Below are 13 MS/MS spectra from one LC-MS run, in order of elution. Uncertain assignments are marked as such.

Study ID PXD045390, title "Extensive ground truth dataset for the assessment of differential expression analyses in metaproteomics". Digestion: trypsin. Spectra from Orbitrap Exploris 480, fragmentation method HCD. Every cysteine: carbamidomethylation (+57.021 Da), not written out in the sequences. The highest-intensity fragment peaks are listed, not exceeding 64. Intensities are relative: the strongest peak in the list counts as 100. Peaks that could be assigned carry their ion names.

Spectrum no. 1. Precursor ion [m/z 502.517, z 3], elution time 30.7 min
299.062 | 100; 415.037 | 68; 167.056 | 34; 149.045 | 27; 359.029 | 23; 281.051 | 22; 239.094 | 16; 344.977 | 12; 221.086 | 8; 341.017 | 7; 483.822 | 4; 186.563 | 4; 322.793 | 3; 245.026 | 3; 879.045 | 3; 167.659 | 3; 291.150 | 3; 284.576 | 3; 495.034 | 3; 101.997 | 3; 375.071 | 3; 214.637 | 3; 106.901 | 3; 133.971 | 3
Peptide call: unknown

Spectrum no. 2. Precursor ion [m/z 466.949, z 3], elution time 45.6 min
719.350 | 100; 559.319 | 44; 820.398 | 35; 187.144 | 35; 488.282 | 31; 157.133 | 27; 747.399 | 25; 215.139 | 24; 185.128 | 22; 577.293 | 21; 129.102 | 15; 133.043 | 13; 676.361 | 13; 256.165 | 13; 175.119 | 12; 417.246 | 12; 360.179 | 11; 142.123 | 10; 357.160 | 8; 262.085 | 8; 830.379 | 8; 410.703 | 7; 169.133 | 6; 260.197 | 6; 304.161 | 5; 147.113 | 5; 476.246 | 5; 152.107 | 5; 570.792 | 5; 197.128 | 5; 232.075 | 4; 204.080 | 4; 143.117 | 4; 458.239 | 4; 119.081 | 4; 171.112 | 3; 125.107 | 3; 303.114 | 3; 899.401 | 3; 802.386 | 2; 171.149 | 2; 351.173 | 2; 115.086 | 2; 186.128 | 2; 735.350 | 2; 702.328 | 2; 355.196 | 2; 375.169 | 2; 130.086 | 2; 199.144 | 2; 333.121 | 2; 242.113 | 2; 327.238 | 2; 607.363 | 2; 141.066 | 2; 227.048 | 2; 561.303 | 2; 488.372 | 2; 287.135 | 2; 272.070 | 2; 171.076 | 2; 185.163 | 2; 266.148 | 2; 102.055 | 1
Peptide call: no confident match
Seems to contain ions of: LTCAAIER, charge 2, m/z 467.24; its peaks: y1+ 175.119, b2+ 215.139, y2+ 304.161, b3+ 375.169, y3+ 417.246, y4+ 488.282, y5+ 559.319, y6+ 719.350, y7+ 820.398

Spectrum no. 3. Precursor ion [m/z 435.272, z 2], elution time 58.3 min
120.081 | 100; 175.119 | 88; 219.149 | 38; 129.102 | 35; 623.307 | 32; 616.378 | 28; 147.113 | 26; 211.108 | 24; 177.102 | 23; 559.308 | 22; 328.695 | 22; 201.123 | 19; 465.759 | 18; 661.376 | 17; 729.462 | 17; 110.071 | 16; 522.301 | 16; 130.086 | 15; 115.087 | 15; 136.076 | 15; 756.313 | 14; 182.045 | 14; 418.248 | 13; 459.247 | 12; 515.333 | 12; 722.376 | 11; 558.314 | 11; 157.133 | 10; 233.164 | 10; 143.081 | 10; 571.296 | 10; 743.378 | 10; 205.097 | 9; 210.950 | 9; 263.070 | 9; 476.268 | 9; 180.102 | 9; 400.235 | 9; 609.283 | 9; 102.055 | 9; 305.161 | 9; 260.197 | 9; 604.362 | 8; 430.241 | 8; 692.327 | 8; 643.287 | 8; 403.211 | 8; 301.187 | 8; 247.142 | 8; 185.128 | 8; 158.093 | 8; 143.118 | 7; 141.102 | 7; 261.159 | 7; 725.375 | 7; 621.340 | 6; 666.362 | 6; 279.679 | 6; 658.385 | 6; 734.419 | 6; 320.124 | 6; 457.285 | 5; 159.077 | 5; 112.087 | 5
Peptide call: not identified

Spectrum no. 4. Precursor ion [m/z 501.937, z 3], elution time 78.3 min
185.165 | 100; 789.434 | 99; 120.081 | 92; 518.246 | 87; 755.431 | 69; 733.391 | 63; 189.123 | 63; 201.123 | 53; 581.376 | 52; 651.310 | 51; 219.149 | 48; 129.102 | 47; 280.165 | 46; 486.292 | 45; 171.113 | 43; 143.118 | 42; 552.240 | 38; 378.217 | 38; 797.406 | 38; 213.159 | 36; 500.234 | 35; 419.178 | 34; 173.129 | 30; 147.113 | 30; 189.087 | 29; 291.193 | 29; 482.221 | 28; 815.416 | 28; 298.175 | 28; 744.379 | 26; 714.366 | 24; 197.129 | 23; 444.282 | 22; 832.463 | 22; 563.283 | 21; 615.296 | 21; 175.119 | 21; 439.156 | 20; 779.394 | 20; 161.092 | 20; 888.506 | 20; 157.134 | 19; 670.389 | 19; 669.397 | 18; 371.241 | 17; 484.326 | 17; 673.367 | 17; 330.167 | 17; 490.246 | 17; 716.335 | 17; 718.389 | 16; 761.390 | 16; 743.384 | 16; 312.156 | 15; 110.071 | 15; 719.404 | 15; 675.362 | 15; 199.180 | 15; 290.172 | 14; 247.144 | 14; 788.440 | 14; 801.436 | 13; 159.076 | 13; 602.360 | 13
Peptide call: no peptide assigned
Seems to contain ions of: TSTEVPVTVA, charge 2, m/z 502.27; its peaks: b2+ 189.087, y2+ 189.123, y3+ 290.172, b4+ 419.178, y5+ 486.292, b5+ 518.246, b6+ 615.296, b7+ 714.366, b8+ 815.416

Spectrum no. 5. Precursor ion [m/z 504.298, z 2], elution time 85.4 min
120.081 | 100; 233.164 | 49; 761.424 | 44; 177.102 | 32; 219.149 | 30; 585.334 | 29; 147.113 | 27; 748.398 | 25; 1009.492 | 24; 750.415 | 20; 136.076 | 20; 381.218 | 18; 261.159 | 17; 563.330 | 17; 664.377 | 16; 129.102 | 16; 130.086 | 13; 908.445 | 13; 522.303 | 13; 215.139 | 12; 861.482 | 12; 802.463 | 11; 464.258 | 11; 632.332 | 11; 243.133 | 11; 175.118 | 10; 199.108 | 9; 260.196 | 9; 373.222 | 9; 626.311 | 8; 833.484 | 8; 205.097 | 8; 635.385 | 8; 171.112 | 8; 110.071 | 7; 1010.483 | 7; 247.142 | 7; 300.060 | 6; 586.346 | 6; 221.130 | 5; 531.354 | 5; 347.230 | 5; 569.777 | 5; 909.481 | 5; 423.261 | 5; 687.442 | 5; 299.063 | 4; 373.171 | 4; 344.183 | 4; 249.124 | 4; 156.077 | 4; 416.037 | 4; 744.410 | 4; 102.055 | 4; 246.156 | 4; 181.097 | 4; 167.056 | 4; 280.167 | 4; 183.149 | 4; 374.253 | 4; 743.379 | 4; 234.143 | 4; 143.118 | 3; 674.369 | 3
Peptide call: no confident match

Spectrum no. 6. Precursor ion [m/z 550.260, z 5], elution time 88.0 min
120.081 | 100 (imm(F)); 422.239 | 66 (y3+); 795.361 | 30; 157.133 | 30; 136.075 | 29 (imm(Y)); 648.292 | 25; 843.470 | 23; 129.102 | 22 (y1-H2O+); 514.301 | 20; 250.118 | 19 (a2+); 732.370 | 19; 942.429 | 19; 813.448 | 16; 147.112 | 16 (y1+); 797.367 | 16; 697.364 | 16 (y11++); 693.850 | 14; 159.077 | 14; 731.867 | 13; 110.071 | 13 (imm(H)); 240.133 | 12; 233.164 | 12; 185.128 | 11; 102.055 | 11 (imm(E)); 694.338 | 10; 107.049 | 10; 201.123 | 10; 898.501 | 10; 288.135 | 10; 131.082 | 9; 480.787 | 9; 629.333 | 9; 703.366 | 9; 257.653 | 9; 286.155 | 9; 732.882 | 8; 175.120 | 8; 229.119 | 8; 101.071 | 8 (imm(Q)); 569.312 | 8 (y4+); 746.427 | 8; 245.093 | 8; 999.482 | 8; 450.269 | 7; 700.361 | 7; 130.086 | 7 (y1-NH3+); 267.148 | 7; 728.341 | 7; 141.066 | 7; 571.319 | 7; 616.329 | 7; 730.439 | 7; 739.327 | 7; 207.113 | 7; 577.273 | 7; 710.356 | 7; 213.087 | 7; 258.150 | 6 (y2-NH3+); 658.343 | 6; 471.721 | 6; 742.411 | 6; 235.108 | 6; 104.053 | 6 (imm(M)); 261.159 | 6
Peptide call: NYADHAIEMGHDPTREPPFFFQK
Estimated probability: 60%
Other candidates: none

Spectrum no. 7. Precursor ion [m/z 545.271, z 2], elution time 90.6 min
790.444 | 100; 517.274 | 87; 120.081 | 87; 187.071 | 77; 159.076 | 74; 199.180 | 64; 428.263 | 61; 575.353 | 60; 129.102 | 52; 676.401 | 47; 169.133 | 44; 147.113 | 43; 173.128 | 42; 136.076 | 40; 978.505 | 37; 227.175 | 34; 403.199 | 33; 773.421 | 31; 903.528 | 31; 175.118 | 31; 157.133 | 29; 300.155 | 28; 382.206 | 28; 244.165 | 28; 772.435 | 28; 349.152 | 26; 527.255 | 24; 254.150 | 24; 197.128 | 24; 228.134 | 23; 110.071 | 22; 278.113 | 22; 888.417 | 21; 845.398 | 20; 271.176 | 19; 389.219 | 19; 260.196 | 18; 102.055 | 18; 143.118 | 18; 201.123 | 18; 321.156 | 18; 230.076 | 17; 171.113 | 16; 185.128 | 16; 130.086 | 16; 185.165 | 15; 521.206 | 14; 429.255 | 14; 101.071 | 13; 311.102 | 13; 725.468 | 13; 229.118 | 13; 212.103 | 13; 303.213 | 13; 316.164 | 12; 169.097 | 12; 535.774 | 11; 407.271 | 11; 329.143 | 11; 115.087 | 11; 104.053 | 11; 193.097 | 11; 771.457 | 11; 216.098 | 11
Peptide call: unassigned
Seems to contain ions of: DALNTPAFLK, charge 2, m/z 545.30; its peaks: y1+ 147.113, b2+ 187.071, y2+ 260.196, b3+ 300.155, y5+ 575.353, y6+ 676.401, y7+ 790.444, y8+ 903.528

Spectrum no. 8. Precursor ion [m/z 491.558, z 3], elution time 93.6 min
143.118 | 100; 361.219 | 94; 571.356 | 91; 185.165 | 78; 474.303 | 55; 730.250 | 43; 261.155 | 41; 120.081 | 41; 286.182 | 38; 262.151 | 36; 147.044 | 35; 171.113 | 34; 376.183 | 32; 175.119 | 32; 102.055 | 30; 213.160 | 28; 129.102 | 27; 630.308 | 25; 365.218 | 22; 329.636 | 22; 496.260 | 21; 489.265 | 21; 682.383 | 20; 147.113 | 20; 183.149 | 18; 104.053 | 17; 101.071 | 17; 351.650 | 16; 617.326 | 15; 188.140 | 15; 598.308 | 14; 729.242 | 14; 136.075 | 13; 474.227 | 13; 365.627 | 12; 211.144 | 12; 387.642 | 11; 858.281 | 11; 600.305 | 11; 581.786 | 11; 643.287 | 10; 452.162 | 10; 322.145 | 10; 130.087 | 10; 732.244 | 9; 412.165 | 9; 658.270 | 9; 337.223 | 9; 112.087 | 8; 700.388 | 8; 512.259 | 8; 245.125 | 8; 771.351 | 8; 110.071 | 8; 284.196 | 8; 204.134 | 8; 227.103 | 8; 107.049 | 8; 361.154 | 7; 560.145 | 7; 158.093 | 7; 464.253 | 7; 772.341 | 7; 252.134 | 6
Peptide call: no confident match

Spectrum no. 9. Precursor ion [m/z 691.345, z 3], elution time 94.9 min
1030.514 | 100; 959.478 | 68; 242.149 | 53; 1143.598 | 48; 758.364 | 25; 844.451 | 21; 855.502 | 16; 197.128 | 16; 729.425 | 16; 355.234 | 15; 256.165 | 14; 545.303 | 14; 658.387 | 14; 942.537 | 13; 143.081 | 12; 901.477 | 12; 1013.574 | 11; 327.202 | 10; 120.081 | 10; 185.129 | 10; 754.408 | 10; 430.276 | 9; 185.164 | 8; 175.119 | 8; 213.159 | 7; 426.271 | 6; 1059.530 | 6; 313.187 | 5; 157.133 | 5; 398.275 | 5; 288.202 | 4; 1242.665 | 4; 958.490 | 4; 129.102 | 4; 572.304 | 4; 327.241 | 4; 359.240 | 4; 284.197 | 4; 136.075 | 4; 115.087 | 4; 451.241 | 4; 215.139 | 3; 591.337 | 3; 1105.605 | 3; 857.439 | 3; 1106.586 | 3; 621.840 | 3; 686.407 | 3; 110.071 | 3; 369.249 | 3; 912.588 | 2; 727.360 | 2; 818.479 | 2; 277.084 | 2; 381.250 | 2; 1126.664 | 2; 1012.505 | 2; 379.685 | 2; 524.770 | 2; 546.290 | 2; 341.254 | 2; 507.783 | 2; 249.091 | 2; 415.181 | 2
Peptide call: no reliable match
Seems to contain ions of: IAALASPGQLLATR, charge 2, m/z 691.41; its peaks: y1+ 175.119, b2+ 185.129, b3+ 256.165, b4+ 369.249, y8+ 855.502, y9+ 942.537, y10+ 1013.574, y11+ 1126.664

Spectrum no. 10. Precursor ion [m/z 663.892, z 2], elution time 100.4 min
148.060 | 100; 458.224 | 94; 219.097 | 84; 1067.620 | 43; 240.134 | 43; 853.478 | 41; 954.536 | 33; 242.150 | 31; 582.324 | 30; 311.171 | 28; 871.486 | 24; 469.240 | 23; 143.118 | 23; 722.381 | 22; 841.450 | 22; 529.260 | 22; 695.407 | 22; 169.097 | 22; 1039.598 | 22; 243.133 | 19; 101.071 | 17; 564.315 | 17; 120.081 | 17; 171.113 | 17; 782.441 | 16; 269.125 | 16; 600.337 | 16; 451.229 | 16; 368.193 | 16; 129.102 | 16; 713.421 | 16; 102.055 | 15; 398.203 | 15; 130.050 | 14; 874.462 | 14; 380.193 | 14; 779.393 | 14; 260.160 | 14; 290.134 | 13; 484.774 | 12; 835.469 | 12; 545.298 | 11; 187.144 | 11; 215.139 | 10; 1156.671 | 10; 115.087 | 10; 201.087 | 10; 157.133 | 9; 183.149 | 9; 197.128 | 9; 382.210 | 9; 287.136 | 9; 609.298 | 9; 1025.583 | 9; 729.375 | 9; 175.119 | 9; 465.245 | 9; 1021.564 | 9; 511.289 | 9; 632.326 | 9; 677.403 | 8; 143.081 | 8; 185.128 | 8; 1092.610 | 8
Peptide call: no confident match
Seems to contain ions of: AGGTVTLLSAPAAAE, charge 2, m/z 664.86; its peaks: y1+ 148.060, y2+ 219.097, b4+ 287.136, y3+ 290.134, y5+ 458.224, y6+ 529.260, b7+ 600.337, b8+ 713.421, y8+ 729.375, b10+ 871.486

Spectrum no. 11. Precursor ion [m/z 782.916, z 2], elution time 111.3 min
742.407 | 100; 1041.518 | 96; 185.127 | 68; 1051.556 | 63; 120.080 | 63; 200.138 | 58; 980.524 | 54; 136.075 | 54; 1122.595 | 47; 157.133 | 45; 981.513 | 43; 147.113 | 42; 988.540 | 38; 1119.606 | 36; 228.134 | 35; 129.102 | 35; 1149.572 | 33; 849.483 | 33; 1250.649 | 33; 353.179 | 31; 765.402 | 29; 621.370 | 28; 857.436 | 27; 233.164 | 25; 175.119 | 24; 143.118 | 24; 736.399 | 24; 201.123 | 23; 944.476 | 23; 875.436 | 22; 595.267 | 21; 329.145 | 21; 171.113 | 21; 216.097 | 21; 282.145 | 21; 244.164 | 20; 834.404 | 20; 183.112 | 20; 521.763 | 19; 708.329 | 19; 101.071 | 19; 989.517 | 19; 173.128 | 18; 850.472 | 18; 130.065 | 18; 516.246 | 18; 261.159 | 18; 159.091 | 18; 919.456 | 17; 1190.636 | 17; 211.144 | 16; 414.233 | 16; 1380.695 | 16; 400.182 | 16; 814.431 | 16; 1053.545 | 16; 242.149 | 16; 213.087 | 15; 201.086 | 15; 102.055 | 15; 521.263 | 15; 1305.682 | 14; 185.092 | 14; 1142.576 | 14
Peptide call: no confident match
Seems to contain ions of: QVAAYVWGLTNTPSDPGLAEAGK, charge 3, m/z 782.39; its peaks: y1+ 147.113, b2+ 228.134, y8+ 742.407, y9+ 857.436, b8+ 875.436, y11+ 1041.518, y12+ 1142.576

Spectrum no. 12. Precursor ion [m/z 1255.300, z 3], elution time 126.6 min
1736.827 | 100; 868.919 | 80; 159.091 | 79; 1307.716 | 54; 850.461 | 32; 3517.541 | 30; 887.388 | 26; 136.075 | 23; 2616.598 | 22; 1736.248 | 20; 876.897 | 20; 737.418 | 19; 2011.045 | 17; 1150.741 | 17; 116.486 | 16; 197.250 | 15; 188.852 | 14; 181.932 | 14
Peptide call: unassigned

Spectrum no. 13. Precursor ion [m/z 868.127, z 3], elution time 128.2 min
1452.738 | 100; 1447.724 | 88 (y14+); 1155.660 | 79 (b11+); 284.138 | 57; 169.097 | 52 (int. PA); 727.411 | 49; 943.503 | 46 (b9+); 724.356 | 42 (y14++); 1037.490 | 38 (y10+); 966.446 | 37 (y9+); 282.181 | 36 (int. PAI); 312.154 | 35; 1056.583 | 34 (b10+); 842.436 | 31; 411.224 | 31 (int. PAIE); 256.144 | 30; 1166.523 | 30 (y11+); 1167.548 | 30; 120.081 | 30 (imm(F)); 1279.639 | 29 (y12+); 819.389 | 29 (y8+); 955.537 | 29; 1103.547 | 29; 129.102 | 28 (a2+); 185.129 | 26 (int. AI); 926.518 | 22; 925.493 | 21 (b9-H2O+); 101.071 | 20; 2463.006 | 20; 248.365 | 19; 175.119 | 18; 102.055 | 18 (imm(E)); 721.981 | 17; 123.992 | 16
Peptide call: VGDKTLLDTLVPAIEAFDLANSDGK
Estimated probability: 90%
Other candidates: none
Mods: none
Intensity explained: 57%